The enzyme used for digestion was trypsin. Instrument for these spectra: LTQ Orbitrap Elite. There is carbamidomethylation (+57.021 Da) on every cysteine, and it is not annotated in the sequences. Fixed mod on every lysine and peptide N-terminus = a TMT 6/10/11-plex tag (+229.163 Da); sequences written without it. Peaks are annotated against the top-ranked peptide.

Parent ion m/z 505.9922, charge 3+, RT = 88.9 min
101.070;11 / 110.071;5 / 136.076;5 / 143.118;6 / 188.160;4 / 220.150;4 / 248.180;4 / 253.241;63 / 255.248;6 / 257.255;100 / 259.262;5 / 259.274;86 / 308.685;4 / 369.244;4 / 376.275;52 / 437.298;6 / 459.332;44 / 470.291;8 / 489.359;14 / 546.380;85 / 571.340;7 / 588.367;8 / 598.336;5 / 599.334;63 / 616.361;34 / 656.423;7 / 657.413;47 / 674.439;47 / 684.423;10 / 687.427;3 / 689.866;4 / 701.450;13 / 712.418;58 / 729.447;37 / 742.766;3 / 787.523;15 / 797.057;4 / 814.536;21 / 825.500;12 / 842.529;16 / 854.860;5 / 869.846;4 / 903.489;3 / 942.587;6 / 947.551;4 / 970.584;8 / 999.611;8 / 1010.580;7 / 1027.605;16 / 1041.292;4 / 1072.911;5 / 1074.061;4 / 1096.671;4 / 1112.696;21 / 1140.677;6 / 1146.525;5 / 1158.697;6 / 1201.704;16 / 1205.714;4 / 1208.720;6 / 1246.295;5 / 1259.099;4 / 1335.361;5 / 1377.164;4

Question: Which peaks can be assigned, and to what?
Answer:
101.070	Q immonium
308.685	b3^2+
376.275	y1
470.291	b2-17
489.359	y2
546.380	y3
588.367	a3
599.334	b3-17
616.361	b3
657.413	y4-17
674.439	y4
701.450	a4
712.418	b4-17
729.447	b4
787.523	y5
814.536	a5
825.500	b5-17
842.529	b5
942.587	a6
970.584	b6
999.611	a7
1010.580	b7-17
1027.605	b7
1112.696	y8-18

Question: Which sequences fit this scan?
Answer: RTEIIQGLK
How sure: firm
Alternatives: none